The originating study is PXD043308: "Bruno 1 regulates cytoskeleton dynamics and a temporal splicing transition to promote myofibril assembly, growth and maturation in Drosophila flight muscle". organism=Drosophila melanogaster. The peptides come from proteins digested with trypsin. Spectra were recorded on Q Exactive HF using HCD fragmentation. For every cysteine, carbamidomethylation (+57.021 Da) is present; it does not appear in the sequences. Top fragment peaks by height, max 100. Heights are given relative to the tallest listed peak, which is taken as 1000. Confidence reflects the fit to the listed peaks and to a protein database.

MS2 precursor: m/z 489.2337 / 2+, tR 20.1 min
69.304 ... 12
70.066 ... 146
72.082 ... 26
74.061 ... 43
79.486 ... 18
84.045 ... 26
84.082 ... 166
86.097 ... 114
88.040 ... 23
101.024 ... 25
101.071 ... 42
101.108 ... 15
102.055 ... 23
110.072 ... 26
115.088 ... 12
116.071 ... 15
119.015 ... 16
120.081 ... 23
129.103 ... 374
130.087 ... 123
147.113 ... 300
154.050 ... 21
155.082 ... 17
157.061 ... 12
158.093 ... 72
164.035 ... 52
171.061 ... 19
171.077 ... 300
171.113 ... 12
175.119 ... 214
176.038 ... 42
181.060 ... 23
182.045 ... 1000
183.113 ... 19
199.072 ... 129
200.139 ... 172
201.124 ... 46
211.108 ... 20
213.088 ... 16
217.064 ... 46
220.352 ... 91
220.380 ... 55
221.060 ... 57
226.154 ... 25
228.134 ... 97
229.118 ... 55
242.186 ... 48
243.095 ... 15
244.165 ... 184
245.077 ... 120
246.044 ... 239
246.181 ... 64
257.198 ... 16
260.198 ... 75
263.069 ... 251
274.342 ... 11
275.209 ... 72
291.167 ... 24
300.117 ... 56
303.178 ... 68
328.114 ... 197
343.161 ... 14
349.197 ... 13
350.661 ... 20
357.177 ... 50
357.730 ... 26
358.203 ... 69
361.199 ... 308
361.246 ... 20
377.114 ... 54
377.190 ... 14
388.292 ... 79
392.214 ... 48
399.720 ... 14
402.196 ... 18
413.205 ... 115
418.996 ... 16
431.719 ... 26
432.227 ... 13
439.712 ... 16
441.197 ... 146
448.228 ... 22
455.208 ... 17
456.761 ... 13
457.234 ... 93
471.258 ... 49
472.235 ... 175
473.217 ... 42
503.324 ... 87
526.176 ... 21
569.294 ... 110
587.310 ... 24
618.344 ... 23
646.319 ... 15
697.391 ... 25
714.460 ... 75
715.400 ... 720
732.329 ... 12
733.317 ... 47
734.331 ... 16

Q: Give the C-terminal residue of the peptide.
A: Lysine [K].

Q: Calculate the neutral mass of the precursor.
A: Neutral mass: 976.453 Da; formula: (m/z − 1.00728) × 2.

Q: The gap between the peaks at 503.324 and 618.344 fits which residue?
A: The gap is 115.020, which matches aspartate (D), residue mass 115.027.

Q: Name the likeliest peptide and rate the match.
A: DM[+15.9949]PDDLKK (99%)

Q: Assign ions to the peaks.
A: 147.113 (y1+); 275.209 (y2+); 388.292 (y3+); 503.324 (y4+); 618.344 (y5+); 715.400 (y6+); 358.203 (y6++); 431.719 (y7++); 263.069 (b2+); 129.103 (y1-H2O+); 130.087 (y1-NH3+); 257.198 (y2-H2O+); 697.391 (y6-H2O+); 349.197 (y6-H2O++); 399.720 (y7-CH4SO++); 199.072 (b2-CH4SO+); 526.176 (b5-CH4SO+); 88.040 (a1+); 457.234 (precursor-CH4SO++); 328.114 (internal-PDD); 441.197 (internal-PDDL); 569.294 (internal-PDDLK); 70.066 (imm(P)); 84.082 (imm(K-NH3)); 86.097 (imm(L/I)); 101.108 (imm(K))

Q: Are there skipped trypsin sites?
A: Count: 1. Location: after K7.

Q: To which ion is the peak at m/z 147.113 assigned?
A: You are looking at y1+ at m/z 147.113, which corresponds to the last residue (K), charge 1+.

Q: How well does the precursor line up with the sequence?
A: The mass error is -0.7 ppm, as the calculated m/z is 489.2341.

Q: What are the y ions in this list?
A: y1, y2, y3, y4, y5, y6 and y7.